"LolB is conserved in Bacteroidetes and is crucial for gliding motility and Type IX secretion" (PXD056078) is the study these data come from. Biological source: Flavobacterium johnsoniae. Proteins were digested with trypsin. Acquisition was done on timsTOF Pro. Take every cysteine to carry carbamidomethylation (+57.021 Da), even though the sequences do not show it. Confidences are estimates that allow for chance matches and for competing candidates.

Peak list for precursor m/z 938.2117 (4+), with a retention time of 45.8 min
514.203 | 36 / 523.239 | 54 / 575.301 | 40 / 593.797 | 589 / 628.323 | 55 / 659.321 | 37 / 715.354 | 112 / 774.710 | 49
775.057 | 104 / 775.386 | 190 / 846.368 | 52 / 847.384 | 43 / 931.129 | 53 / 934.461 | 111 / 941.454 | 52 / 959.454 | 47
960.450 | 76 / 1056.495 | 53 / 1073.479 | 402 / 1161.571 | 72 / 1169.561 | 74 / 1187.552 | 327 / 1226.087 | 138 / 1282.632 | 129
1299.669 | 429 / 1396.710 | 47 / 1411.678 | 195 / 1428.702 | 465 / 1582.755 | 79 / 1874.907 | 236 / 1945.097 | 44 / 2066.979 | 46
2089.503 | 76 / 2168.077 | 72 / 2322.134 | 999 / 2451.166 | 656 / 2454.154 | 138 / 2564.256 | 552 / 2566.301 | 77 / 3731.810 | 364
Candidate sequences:
* RQENSSSGINIIEPGTEYISNFTTHTINAPTETK (0.90)
Mods: none | Monoisotopic mass: 3748.8180 Da | Cleavages seen: 9 of 33 | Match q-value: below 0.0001 | Protein: TonB-linked outer membrane protein, SusC/RagA family (SAMN05444388_10231, A0A1M5IDF3) | Location: 558-591 | Taxon: Flavobacterium johnsoniae | Neutral mass: 3748.818 Da | Order not shown by the fragments: R1-G8, P14-G15, E17-A29, P30-K34
Fragment assignments:
575.301 → y5+
593.797 → b11++
628.323 → y6-H2O+
774.710 → y21+++
846.368 → b8+
931.129 → y25+++
941.454 → b9-H2O+
959.454 → b9+
1073.479 → b10+
1161.571 → y21++
1169.561 → b11-NH3+
1226.087 → y22++
1282.632 → y23++
1299.669 → b12+
1411.678 → b13-NH3+
1428.702 → b13+
1582.755 → b15+
2066.979 → y18+
2168.077 → y19+
2322.134 → y21+
2451.166 → y22+
2564.256 → y23+